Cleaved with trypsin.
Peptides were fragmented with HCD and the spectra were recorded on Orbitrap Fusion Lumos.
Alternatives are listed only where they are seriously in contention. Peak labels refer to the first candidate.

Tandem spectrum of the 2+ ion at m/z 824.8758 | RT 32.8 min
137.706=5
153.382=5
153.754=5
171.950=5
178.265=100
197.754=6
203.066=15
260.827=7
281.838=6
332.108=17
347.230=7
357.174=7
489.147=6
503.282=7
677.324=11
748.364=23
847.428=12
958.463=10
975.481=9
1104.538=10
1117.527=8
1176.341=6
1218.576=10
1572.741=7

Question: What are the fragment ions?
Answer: y4 503.282 | y5 677.324 | y6 748.364 | y7 847.428 | y8 975.481 | y9 1104.538 | y10 1218.576 | b2 203.066 | b3 332.108 | y8-17 958.463 | int. EQV 357.174

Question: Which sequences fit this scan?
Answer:
  SDEVNEQVAC[Propionamide]QEVK, probable

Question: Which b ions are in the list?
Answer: b2 and b3.